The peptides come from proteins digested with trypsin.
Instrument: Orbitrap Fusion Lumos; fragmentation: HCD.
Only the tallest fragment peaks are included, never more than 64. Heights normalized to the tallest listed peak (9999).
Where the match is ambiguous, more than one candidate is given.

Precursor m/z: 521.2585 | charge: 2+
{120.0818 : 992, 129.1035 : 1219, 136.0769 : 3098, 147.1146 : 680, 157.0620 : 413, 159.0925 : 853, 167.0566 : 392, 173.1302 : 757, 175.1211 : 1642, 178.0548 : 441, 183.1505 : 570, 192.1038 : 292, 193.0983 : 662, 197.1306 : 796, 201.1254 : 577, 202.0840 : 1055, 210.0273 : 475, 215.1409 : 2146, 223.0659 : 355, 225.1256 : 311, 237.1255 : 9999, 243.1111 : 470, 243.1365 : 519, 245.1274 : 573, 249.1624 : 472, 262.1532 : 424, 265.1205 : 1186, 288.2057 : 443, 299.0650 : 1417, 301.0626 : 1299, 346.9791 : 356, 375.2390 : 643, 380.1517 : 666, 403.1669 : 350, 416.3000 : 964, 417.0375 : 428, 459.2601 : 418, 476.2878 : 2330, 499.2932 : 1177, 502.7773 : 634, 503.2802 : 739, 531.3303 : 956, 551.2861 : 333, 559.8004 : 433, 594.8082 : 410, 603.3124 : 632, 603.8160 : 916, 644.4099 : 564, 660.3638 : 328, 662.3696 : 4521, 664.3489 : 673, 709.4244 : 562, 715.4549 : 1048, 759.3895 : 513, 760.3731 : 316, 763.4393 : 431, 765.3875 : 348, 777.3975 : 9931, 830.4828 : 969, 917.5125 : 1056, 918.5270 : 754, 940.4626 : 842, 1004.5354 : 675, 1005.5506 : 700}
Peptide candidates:
* TYDWTISR - 0.99
Mods: none | Mass error: +9.3 ppm | Explained intensity: 60% | Bond coverage: 7 of 7 | Measured neutral mass: 1040.502 Da | Residues whose order the peaks leave open: none
Peak annotations: 136.08 -> imm(Y); 159.09 -> imm(W); 173.13 -> int IS-CO; 175.12 -> y1; 197.13 -> int TI-H2O; 201.13 -> int IS; 215.14 -> int TI; 237.13 -> a2; 245.13 -> y2-NH3; 262.15 -> y2; 265.12 -> b2; 375.24 -> y3; 380.15 -> b3; 403.17 -> int DWT; 459.26 -> y4-NH3; 476.29 -> y4; 662.37 -> y5; 759.39 -> y6-H2O; 760.37 -> y6-NH3; 777.40 -> y6; 940.46 -> y7